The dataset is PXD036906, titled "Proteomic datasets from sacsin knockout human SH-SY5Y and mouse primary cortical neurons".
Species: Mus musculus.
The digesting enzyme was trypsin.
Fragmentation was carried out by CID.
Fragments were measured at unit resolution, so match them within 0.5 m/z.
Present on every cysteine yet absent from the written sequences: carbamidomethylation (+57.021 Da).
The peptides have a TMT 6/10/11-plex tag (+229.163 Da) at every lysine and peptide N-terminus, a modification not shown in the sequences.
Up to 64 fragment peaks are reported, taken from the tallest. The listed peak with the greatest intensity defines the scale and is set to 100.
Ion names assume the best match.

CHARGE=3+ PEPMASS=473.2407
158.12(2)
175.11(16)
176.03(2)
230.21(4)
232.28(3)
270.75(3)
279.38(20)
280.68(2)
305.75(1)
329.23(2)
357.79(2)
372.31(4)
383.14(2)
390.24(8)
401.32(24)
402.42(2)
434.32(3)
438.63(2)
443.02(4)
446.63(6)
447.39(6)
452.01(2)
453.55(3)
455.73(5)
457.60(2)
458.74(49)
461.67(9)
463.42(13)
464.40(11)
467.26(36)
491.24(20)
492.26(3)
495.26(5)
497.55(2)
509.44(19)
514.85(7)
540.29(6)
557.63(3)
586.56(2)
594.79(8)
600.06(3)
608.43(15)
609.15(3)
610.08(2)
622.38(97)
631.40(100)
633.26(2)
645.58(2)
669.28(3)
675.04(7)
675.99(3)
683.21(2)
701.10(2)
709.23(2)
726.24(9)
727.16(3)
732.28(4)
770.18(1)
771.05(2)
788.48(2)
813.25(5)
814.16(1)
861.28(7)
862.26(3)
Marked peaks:
175.11 y1 +R
401.32 y3 +PE
279.38 y4^2+ +R
372.31 y6^2+ +GE
514.85 y9^2+ +TPS
390.24 b1 +C
491.24 b2 +T
732.28 b5 +PSG
861.28 b6 +E
509.44 b7^2+ +R
622.38 b9^2+ +PE
540.29 y4-17
463.42 a2
467.26 parent-18^3+
402.42 y3 13C
492.26 b2 13C
862.26 b6 13C
Matches: {"CTPSGERPER": 0.99}
PTMs: only the fixed ones; Elemental formula: C54[13C]4H97N18[15N]O20S; Theoretical neutral mass: 1416.6983 Da; Precursor error: +1.4 ppm; Bonds covered: 7 of 9; Source protein: MAP7 domain-containing protein 1 (Map7d1, A2AJI0); Residues: 384-393; Order not shown by the fragments: P3-S4, P8-E9